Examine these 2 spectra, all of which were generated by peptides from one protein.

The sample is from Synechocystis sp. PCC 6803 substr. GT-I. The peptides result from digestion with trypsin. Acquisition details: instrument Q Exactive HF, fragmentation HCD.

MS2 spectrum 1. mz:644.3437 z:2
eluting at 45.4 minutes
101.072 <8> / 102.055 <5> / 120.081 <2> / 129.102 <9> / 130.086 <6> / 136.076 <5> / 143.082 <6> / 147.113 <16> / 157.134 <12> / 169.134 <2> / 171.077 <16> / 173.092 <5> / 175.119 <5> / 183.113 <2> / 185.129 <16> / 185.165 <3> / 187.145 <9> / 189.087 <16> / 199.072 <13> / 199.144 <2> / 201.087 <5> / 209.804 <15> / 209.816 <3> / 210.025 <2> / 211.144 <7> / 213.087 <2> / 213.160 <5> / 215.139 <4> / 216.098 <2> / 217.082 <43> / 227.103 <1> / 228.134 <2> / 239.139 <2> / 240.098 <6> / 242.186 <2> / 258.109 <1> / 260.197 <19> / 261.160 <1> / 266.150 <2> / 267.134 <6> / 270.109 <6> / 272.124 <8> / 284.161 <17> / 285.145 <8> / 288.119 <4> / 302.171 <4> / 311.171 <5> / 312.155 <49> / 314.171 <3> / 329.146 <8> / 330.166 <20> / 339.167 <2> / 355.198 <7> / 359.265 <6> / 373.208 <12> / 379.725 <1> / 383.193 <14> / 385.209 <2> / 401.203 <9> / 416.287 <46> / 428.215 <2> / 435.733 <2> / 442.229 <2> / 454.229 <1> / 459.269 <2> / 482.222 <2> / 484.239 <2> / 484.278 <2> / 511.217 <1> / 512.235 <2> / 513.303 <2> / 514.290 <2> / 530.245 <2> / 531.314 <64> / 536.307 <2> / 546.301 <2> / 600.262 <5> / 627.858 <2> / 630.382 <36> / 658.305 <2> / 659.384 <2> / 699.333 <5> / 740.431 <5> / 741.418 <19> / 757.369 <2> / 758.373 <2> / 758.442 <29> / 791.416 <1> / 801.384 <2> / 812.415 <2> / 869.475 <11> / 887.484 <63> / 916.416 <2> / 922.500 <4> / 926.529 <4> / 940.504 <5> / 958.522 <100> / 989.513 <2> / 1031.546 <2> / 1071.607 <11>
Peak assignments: 147.11 y1, 260.20 y2, 359.27 y3, 416.29 y4, 531.31 y5, 630.38 y6, 758.44 y7, 379.73 y7(2+), 887.48 y8, 958.52 y9, 1071.61 y10, 536.31 y10(2+), 217.08 b2, 330.17 b3, 401.20 b4, 530.25 b5, 658.31 b6, 757.37 b7, 129.10 y1-18, 130.09 y1-17, 242.19 y2-18, 514.29 y5-17, 741.42 y7-17, 869.48 y8-18, 435.73 y8-17(2+), 940.50 y9-18, 199.07 b2-18, 312.16 b3-18, 383.19 b4-18, 512.24 b5-18, 189.09 a2, 302.17 a3, 373.21 a4, 157.13 internal IA-28, 173.09 internal AE-28, 185.13 internal IA, 185.17 internal VL-28, 187.15 internal TI-28, 201.09 internal AE, 213.16 internal VL, 215.14 internal TI, 228.13 internal QV, 240.10 internal EQ-18, 258.11 internal EQ, 272.12 internal VN[Deamidated]G, 314.17 internal IAE, 329.15 internal AEQ, 385.21 internal N[Deamidated]GVL, 428.22 internal AEQV, 442.23 internal IAEQ, 101.07 Imm-Q, 102.06 Imm-E
Proposed peptides:
#1 N[Deamidated]TIAEQVN[Deamidated]GVLK 0.99

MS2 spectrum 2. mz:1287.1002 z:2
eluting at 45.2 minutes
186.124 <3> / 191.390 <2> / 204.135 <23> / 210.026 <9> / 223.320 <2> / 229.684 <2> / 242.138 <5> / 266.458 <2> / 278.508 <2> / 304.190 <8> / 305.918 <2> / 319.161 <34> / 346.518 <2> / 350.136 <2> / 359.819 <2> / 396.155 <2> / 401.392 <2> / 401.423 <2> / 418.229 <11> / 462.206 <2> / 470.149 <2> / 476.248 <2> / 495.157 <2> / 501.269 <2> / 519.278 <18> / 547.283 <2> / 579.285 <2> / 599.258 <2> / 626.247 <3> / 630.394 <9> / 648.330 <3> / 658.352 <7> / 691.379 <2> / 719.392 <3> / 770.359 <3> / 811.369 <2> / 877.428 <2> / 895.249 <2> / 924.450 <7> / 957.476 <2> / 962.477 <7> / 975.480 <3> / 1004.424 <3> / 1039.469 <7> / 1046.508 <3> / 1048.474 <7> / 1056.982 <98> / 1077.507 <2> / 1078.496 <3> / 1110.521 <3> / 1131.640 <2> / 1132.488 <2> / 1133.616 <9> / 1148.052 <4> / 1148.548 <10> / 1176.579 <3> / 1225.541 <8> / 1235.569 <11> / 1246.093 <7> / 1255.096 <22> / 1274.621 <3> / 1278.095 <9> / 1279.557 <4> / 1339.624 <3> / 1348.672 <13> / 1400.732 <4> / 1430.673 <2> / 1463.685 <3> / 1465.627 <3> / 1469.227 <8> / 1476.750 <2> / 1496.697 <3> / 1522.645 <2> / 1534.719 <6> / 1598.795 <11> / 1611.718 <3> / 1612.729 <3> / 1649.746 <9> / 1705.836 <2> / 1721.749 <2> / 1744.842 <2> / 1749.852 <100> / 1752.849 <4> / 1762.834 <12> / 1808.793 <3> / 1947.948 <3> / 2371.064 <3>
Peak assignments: 204.14 y2, 319.16 y3, 418.23 y4, 519.28 y5, 719.39 y7, 962.48 y9, 1077.51 y10, 1148.55 y11, 1235.57 y12, 1348.67 y13, 1463.69 y14, 1534.72 y15, 1649.75 y16, 1762.83 y17, 1947.95 y19, 1148.05 y22(2+), 626.25 b5, 811.37 b7, 924.45 b8, 1039.47 b9, 1110.52 b10, 1225.54 b11, 1496.70 b14, 1611.72 b15, 1078.50 b20(2+), 186.12 y2-18, 501.27 y5-18, 1744.84 y17-18, 495.16 b4-18, 975.48 b9-64, 1274.62 b12-64, 1255.10 parent-64(2+), 1278.10 parent-18(2+), 1612.73 b15 M+1
Proposed peptides:
#1 YDSM[Oxidation]LGKLDADISADENSITVN[Deamidated]GK 0.99

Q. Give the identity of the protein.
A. Glyceraldehyde-3-phosphate dehydrogenase 2 (gap2, P80505).

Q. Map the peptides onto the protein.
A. YDSMLGKLDADISADENSITVNGK (48-71), NTIAEQVNGVLK (253-264).

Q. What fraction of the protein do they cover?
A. Coverage 11% (36/337 residues).